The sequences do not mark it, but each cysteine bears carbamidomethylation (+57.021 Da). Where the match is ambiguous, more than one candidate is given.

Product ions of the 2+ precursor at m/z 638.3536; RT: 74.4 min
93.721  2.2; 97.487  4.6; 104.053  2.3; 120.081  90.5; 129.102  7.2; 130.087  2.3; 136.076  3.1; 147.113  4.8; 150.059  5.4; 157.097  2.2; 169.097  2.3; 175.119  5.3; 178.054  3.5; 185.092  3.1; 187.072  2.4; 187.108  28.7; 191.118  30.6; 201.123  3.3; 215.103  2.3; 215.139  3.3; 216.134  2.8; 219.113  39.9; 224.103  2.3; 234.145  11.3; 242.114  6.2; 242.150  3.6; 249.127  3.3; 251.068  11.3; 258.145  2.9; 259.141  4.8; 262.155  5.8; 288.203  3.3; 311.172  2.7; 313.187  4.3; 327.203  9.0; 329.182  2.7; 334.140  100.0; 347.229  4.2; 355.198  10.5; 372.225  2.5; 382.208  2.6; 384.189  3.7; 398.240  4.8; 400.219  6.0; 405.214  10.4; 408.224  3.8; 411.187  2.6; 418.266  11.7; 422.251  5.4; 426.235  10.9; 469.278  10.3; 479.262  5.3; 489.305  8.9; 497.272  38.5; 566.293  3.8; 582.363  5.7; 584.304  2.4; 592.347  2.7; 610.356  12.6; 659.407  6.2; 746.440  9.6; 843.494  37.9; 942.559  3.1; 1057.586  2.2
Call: FADVPSGIAAVTK
Posterior probability: 0.99
Matched intensity: 75%
Cleavages seen: 9 of 12
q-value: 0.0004
Annotated peaks: 334.14 = b3 | 120.08 = immonium F | 219.11 = b2 | 497.27 = int. PSGIAA | 843.49 = y9 | 191.12 = a2 | 187.11 = int. DV-CO | 418.27 = y4 | 426.24 = int. PSGIA | 355.20 = int. PSGI | 746.44 = y8 | 489.31 = y5 | 129.10 = y1-H2O | 659.41 = y7 | 242.11 = int. PSG | 422.25 = y9^2 | 147.11 = y1 | 313.19 = int. GIAA | 347.23 = y3 | 242.15 = int. GIA | 201.12 = int. VT | 942.56 = y10 | 185.09 = int. PS | 258.15 = int. SGI | 329.18 = int. SGIA | 187.07 = int. AD | 130.09 = y1-NH3 | 224.10 = int. PSG-H2O | 215.10 = int. DV | 1057.59 = y11 | 157.10 = int. PS-CO

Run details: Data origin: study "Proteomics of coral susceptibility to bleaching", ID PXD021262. Experimental condition: organism: Montipora capitata; material: coral tissue and skeletal matrix. Proteins were proteolysed with trypsin. Fragmentation by HCD; spectra measured on Q Exactive.